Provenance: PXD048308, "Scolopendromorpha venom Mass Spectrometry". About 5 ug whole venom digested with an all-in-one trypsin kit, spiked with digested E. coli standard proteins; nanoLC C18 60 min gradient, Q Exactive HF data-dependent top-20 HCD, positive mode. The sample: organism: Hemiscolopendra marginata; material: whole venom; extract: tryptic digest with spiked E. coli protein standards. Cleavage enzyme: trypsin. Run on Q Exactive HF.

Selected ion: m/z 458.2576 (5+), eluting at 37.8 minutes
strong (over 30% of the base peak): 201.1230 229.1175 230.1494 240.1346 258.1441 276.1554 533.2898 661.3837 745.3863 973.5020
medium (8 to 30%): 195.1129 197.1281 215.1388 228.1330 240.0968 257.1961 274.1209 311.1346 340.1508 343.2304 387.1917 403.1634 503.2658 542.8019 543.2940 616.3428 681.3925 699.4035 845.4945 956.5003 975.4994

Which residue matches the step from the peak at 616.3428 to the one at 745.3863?
Peak-to-peak difference 129.0435; matches glutamate (E), residue mass 129.0426.

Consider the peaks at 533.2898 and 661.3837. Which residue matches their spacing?
Gap: 128.0939 | Match: lysine (K) | Residue mass: 128.0950

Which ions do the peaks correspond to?
276.1554: y2 +EK, 533.2898: y4 +KE, 661.3837: y5 +K, 845.4945: y7 +AI, 230.1494: b2 +TK, 343.2304: b3 +I, 503.2658: b4 +C[+57.0215], 616.3428: b5 +L, 745.3863: b6 +E, 973.5020: b8 +LD, 258.1441: y2-H2O, 387.1917: y3-H2O, 542.8019: y9-H2O^2, 543.2940: y9-NH3^2, 201.1230: LD-CO internal, 228.1330: VQ internal, 229.1175: LD internal, 257.1961: KK internal, 274.1209: IC[+57.0215] internal, 403.1634: C[+57.0215]LE internal

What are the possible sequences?
TKIC[+57.0215]LELDIVQEAIKKEEK (secure)

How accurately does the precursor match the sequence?
Calculation gives m/z 458.2574, hence an error of +0.5 ppm.

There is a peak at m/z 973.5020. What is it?
That's b8 at m/z 973.5020, in other words the first 8 residues (TKICLELD), charge 1+.